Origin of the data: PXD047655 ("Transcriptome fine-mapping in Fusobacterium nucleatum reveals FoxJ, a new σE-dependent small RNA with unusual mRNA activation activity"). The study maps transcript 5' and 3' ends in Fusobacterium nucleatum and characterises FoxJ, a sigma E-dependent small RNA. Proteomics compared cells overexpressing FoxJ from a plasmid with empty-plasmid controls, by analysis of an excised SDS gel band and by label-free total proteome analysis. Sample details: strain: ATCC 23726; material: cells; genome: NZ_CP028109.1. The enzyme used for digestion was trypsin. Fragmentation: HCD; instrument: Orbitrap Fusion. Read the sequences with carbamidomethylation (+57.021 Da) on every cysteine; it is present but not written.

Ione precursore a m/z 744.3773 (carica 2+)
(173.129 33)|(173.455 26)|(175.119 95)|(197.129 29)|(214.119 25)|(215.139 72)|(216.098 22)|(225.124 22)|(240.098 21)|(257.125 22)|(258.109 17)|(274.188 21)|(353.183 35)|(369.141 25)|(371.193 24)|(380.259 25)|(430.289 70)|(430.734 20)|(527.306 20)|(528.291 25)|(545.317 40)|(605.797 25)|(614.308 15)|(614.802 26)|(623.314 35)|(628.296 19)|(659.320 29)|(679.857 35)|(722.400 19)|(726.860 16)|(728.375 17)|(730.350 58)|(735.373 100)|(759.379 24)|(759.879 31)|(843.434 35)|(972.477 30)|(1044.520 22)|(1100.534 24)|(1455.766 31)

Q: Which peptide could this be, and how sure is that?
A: EIQQEISDDRVR [0.99]

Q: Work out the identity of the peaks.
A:
175.119	y1
215.139	a2
225.124	b2-H2O
240.098	int QE-H2O
257.125	int QQ
258.109	int QE
274.188	y2
353.183	b3-H2O
371.193	b3
430.289	y3
430.734	y7 2+
527.306	y4-H2O
528.291	y4-NH3
545.317	y4
614.308	y10-H2O 2+
614.802	y10-NH3 2+
623.314	y10 2+
628.296	b5
679.857	y11 2+
730.350	y6-NH3
735.373	precursor-H2O 2+
843.434	y7-NH3
972.477	y8-NH3
1100.534	y9-NH3